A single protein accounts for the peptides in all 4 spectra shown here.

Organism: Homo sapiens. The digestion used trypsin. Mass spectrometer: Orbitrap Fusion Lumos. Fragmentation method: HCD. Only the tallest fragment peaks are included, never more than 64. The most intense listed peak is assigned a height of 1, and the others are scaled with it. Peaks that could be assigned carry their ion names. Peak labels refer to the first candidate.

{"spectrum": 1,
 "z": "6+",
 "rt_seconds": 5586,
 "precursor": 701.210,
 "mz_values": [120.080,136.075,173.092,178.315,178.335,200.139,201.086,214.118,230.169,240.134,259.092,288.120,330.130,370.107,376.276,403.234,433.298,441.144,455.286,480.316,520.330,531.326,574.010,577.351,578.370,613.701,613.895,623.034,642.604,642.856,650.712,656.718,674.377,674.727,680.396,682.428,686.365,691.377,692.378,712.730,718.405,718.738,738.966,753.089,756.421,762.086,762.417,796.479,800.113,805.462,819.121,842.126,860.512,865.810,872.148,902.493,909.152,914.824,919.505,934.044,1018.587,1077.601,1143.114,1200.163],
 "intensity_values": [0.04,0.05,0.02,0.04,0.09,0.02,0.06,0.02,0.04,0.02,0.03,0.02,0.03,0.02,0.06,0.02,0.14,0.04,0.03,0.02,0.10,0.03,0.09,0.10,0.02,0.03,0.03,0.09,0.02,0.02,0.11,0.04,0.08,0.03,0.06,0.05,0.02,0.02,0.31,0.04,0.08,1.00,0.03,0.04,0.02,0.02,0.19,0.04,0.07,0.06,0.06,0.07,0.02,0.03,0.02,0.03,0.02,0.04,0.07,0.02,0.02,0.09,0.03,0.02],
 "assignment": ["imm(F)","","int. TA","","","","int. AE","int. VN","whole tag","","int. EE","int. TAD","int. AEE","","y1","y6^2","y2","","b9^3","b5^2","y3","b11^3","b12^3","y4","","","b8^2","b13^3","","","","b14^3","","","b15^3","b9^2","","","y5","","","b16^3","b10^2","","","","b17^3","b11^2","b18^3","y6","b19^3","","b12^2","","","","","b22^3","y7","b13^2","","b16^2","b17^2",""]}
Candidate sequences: {"[TMT6plex]-TIGTK[TMT6plex]PVAHIDQFTADMLGSAELAEEVNLN[Deamidated]GSGK[TMT6plex]": "high"}

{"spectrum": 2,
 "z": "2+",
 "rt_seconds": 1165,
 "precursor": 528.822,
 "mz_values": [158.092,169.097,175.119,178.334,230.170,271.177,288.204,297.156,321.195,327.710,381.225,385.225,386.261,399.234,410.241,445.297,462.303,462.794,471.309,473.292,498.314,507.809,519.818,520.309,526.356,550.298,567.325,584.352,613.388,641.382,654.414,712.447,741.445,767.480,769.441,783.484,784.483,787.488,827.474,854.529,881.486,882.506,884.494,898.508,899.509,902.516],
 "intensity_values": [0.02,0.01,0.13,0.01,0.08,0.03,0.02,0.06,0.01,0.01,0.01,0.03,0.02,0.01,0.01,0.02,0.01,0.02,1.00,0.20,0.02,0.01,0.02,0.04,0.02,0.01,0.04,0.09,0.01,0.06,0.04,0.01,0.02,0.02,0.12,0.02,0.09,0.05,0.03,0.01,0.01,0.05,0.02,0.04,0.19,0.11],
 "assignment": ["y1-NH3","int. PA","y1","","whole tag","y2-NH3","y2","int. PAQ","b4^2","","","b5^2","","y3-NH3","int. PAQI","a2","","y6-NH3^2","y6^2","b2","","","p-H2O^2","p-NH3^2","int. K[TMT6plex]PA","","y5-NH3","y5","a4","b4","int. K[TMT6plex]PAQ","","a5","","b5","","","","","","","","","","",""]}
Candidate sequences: {"DK[TMT6plex]PAQIR": "fairly high"}

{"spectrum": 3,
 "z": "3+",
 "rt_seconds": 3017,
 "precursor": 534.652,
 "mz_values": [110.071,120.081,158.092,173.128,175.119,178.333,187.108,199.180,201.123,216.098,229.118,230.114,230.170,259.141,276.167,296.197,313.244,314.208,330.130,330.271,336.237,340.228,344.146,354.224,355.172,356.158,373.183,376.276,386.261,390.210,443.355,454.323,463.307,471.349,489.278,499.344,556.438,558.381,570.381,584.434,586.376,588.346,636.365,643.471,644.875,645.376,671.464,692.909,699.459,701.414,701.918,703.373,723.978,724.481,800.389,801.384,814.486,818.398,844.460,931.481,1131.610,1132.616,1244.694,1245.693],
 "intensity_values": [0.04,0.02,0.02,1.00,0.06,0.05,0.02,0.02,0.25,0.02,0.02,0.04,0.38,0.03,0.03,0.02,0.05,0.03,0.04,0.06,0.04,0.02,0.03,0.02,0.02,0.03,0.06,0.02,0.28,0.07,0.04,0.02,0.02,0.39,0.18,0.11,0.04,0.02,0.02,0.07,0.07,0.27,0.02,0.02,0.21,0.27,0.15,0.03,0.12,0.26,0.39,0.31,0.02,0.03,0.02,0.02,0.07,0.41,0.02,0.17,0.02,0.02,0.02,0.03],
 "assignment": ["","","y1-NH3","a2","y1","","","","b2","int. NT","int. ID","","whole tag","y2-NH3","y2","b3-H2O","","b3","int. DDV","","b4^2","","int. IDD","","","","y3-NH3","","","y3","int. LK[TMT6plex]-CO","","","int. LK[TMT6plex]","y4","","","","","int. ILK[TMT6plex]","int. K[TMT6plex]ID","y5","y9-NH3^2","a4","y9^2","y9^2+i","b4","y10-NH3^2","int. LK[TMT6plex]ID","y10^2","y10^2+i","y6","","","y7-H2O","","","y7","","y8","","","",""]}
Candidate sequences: {"SILK[TMT6plex]IDDVVNTR": "high"}

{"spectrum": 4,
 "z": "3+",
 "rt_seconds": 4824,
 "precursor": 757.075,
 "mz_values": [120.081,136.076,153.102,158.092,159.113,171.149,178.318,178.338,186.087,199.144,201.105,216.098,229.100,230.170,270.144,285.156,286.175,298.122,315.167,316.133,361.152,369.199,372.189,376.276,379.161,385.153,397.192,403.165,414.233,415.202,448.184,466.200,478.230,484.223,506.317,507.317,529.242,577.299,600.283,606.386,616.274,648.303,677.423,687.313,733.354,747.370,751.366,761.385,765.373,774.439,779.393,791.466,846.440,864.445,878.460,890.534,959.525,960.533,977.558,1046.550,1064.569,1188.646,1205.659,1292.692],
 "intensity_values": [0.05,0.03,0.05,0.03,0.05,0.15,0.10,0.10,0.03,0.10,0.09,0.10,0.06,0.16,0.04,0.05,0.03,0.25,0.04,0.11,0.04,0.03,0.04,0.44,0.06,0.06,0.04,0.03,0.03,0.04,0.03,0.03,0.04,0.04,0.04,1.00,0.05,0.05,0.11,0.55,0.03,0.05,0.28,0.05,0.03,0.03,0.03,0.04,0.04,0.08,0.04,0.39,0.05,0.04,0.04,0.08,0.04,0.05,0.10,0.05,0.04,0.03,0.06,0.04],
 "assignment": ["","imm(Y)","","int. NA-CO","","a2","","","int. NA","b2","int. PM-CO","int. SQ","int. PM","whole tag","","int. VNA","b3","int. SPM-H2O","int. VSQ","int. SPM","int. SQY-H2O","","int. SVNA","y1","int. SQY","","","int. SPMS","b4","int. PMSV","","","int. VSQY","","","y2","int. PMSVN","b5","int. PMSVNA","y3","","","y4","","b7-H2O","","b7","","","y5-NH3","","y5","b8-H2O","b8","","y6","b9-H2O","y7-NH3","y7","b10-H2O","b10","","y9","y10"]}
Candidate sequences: {"VVSQYSSLLSPMSVNAVMK[TMT6plex]": "high"}

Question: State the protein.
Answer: T-complex protein 1 subunit delta (CCT4, P50991).

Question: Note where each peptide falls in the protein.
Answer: DKPAQIR (28-34), VVSQYSSLLSPMSVNAVMK (175-193), TIGTKPVAHIDQFTADMLGSAELAEEVNLNGSGK (339-372), SILKIDDVVNTR (528-539).

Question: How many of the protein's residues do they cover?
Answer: 13% (72 of 539 residues).